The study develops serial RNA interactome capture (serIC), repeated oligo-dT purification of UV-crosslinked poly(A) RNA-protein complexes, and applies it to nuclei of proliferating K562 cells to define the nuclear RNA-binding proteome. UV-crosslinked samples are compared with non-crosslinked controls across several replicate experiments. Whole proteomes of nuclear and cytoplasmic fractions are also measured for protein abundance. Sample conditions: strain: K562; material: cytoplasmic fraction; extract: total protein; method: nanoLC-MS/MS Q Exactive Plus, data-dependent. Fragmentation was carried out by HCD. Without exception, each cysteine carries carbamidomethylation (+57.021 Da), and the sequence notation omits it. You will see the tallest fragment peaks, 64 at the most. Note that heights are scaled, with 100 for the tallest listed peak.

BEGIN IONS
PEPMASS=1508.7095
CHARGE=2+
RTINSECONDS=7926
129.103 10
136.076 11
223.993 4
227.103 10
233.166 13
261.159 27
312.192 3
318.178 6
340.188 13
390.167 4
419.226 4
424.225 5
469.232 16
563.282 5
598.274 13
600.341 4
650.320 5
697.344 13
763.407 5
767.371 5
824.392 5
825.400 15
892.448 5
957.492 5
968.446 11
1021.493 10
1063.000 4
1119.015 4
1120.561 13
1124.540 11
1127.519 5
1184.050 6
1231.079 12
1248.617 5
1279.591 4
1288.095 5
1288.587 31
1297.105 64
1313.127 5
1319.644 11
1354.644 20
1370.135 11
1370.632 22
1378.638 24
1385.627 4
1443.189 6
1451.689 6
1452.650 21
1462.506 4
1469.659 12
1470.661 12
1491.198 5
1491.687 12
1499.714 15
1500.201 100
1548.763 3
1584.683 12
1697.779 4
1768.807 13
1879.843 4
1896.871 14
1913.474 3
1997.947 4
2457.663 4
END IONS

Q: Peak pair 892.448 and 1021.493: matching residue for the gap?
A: Measured gap 129.045 versus residue mass 129.043: a match to glutamate (E).

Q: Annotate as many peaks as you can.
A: 1500.20 = prec-NH3++ | 1297.11 = y25++ | 1288.59 = y25-NH3++ | 261.16 = b2+ | 1378.64 = b26++ | 1370.63 = b26-NH3++ 13C | 1452.65 = y15-NH3+ | 1354.64 = y14+ | 469.23 = int. PEIE | 1499.71 = prec-H2O++ | 1896.87 = y19+ | 598.27 = int. PEIEE | 340.19 = int. PEI | 1768.81 = y18+ | 233.17 = a2+ | 697.34 = int. PEIEEV | 1120.56 = b9+ | 1470.66 = y15+ 13C | 1584.68 = y16+ | 1469.66 = y15+ | 136.08 = immonium Y | 1370.14 = b26-NH3++ | 1319.64 = b11+ | 968.45 = y11+ | 1124.54 = y12+ | 227.10 = int. PE | 1021.49 = b8+ | 318.18 = y3+ | 1443.19 = y27-H2O++ | 1184.05 = y23++ | 1288.10 = y25-H2O++ | 424.23 = b3+ | 767.37 = y8+ | 563.28 = y6+ | 650.32 = b5+ | 1248.62 = b10+ | 892.45 = b7+ | 824.39 = y9+ | 1127.52 = y22++ | 763.41 = b6+ | 1879.84 = y19-NH3+ | 1697.78 = y17+ | 390.17 = int. YPE | 1119.02 = y22-NH3++ | 1063.00 = y21++ | 419.23 = y4+

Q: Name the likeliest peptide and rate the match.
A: IFYPEIEEVQALDDTERGSGGFGSTGKN
ID confidence: 99%
Also possible: none close

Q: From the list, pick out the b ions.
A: b2, b3, b5, b6, b7, b8, b9, b10, b11 and b26.